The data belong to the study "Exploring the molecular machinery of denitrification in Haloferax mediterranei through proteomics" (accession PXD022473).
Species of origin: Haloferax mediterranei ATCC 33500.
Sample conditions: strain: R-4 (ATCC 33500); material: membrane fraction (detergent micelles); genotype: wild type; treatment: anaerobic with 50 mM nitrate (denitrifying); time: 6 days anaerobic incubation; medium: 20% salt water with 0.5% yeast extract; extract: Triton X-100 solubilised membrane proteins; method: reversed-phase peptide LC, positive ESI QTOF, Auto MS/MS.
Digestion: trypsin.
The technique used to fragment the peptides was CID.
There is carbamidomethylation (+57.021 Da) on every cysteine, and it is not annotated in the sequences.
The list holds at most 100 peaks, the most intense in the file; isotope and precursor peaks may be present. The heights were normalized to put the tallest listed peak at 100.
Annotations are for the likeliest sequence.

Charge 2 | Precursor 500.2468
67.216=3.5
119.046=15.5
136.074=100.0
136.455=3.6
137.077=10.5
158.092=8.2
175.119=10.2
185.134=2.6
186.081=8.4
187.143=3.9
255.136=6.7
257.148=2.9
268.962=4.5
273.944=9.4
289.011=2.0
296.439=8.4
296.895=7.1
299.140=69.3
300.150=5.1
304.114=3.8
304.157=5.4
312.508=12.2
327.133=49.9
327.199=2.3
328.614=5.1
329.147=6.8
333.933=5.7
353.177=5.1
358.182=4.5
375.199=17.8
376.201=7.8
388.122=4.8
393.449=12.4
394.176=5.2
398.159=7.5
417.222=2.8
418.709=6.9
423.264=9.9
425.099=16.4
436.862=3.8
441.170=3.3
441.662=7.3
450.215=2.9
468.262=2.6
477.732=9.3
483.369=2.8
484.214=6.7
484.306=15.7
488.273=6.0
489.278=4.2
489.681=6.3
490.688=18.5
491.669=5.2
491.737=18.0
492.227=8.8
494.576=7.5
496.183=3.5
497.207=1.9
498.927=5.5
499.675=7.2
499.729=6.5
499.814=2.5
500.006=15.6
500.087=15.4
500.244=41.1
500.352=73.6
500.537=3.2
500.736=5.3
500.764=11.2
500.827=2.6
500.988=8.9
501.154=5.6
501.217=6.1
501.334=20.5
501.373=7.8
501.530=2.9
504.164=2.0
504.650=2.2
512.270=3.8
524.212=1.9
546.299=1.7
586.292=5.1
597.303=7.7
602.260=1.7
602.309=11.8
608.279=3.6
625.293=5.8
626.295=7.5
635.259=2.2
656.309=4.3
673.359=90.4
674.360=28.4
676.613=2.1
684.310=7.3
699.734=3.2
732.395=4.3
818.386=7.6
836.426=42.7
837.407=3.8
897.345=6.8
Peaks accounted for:
136.074	imm Y
137.077	imm Y M+1
158.092	y1-NH3
175.119	y1
299.140	a2
304.157	y2
327.133	b2
375.199	y3
376.201	y3 M+1
418.709	y7²⁺
488.273	y4
489.278	y4 M+1
491.737	parent-NH3²⁺
500.244	parent²⁺
597.303	a5
608.279	b5-NH3
625.293	b5
673.359	y6
674.360	y6 M+1
836.426	y7
Leading candidate: YYANLAER
Conf.: 0.95
Could also be: none
Modifications: none
Molecular formula: C45H66N12O14
Monoisotopic mass: 998.4821 Da
Precursor mass error: -3.1 ppm
Source protein: Aldehyde dehydrogenase (gabD2, I3R7V3)
Observed mass: 998.479 Da